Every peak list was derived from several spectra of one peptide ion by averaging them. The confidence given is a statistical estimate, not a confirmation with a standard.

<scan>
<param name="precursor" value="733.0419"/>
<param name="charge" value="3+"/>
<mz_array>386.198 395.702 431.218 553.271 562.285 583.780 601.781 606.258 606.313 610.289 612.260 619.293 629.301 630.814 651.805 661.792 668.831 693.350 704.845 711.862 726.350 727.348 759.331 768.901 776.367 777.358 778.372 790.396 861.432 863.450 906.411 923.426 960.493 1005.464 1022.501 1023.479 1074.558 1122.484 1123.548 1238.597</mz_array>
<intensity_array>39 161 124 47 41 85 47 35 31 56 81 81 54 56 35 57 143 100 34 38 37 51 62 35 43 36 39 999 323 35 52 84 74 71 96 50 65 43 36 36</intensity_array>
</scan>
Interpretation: GIVNNMFFVTNVAPSYAPAGK (99%)
Mods: none | Calculated mass: 2196.1038 Da | Bond coverage: 10 of 20 | Stretches of unproven order: G1-M6, Y16-K21
Annotation:
- 606.313: y6
- 693.350: y7
- 790.396: y8
- 395.702: y8(2+)
- 861.432: y9
- 431.218: y9(2+)
- 960.493: y10
- 1074.558: y11
- 629.301: b6
- 776.367: b7
- 923.426: b8
- 1022.501: b9
- 1123.548: b10
- 612.260: b6-NH3
- 759.331: b7-NH3
- 906.411: b8-NH3
- 1005.464: b9-NH3
- 727.348: precursor-NH3(3+)
- 386.198: TNVA internal
- 777.358: b7 13C

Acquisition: The sample was taken from Zea mays. Fragmentation mode: CID.